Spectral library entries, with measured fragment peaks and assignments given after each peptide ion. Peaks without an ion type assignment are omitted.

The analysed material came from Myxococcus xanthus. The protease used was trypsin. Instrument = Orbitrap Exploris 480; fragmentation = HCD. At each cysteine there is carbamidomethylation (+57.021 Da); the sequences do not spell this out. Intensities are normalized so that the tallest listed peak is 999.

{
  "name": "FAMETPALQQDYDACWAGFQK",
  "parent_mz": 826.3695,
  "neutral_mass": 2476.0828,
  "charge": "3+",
  "mz": [479.263, 550.299, 736.380, 1083.472, 968.448, 967.450, 896.407, 1082.469, 950.423, 748.339, 275.172, 653.324, 580.247, 258.146, 862.419, 861.422, 1245.536, 257.161, 350.151, 1360.566, 362.137, 282.180, 422.242, 562.232, 730.333, 843.414, 1488.639, 276.135],
  "intensity": [999, 770, 632, 616, 587, 552, 485, 474, 410, 406, 358, 302, 280, 274, 273, 272, 256, 248, 240, 223, 210, 192, 178, 175, 159, 147, 143, 141],
  "label": ["y4", "y5", "y6", "y9 M+1", "y8 M+1", "y8", "y7", "y9", "y8-NH3", "b7", "y2", "int. PALQQD", "b5", "y2-NH3", "b8 M+1", "b8", "y10", "y2-H2O", "b3", "y11", "int. MET", "int. PAL", "y3", "b5-H2O", "b7-H2O", "b8-H2O", "y12", "int. AGF"]
}
Chance of being right: 0.99

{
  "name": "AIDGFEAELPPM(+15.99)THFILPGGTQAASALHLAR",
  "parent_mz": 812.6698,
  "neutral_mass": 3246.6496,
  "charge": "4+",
  "mz": [768.410, 675.369, 768.077, 1151.612, 838.492, 909.524, 1349.726, 1138.653, 569.826, 767.457, 833.369, 983.503, 320.124, 806.102, 496.301, 1037.572, 1119.605, 609.380, 680.415, 330.128, 300.155, 633.294, 872.467, 1252.663, 384.231, 449.167, 268.166, 666.859, 666.362, 805.771, 928.455, 359.240, 357.175, 946.451],
  "intensity": [999, 668, 498, 371, 317, 309, 249, 225, 209, 197, 169, 160, 129, 122, 122, 110, 109, 108, 106, 102, 96, 88, 87, 85, 82, 82, 75, 75, 72, 69, 67, 64, 62, 61],
  "label": ["y22³⁺ M+1", "y14²⁺", "y22³⁺", "y22²⁺", "y8", "y9", "y14", "y11", "y11²⁺", "y7", "b8", "y28³⁺", "int. DGF", "y23³⁺ M+1", "y4", "y10", "y22-CH4SO²⁺", "y5", "y6", "int. EAE", "b3", "b6", "y25³⁺", "y13", "y7²⁺", "int. DGFE", "int. LPG", "y14-NH3²⁺", "y14-H2O²⁺", "y23³⁺", "b9-H2O", "y3", "b4", "b9"]
}
Chance of being right: 0.99

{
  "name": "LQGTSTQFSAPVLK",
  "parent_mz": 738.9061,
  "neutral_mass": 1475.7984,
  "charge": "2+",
  "mz": [1235.660, 456.318, 1077.590, 761.457, 990.556, 889.508, 614.389, 527.355, 299.171, 1178.648, 673.363, 260.197, 682.361, 730.392, 1217.649, 698.339, 729.901, 1346.685, 310.212, 699.331, 282.145, 382.209, 400.216, 355.198],
  "intensity": [999, 490, 311, 279, 207, 169, 166, 153, 150, 123, 115, 110, 98, 88, 87, 57, 51, 49, 47, 44, 37, 37, 35, 33],
  "label": ["y12", "y4", "y10", "y7", "y9", "y8", "y6", "y5", "b3", "y11", "y13-H2O²⁺", "y2", "y13²⁺", "precursor-NH3²⁺", "y12-H2O", "b7-H2O", "precursor-H2O²⁺", "y13-NH3", "int. PVL", "b7-NH3", "b3-NH3", "b4-H2O", "b4", "int. SAPV"]
}
Chance of being right: 0.99

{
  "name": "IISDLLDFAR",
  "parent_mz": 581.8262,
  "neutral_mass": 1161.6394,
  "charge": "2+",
  "mz": [936.479, 734.420, 621.338, 1049.561, 849.451, 508.250, 393.229, 429.235, 316.150, 573.313, 918.473, 314.209],
  "intensity": [999, 154, 114, 106, 97, 80, 72, 48, 42, 31, 24, 16],
  "label": ["y8", "y6", "y5", "y9", "y7", "y4", "y3", "b4", "int. ISD", "precursor-NH3²⁺", "y8-H2O", "b3"]
}
Chance of being right: 0.98